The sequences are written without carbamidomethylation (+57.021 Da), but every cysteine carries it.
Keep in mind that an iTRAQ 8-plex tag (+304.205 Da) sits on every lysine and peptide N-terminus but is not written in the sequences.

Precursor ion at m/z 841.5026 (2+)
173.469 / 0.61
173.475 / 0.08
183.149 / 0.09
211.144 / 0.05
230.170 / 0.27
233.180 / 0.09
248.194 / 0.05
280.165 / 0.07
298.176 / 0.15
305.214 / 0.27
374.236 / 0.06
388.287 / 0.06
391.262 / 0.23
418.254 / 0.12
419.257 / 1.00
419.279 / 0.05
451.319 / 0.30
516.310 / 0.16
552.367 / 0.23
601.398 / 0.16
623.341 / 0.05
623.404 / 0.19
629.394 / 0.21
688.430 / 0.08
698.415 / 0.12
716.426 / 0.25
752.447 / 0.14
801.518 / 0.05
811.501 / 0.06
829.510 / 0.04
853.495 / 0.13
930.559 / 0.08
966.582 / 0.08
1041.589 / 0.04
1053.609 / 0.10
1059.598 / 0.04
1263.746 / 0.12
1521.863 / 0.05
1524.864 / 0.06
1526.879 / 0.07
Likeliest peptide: NPLSLTEATK
How sure: very high, 99%
PTMs: only the fixed ones
Precursor error: +2.1 ppm
Explained intensity: 73%
Bond coverage: 9 of 9
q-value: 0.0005
From protein: Nucleoporin NUP2 (NUP2, P32499)
Position in protein: 263-272
Protein's organism: Saccharomyces cerevisiae
Fragment ions: y1 = 451.319; y2 = 552.367; y3 = 623.404; y4 = 752.447; y5 = 853.495; y6 = 966.582; y7 = 1053.609; y9 = 1263.746; b1 = 419.257; b2 = 516.310; b3 = 629.394; b4 = 716.426; b5 = 829.510; b6 = 930.559; b7 = 1059.598; b4-H2O = 698.415; b5-H2O = 811.501; b7-H2O = 1041.589; a1 = 391.262; a3 = 601.398; a4 = 688.430; a5 = 801.518; internal-PL-CO = 183.149; internal-PL = 211.144; internal-PLS-H2O = 280.165; internal-PLS = 298.176; intact tag = 305.214

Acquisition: Organism of origin: Saccharomyces cerevisiae. Enzyme used for proteolysis: trypsin. Fragmentation was done with HCD.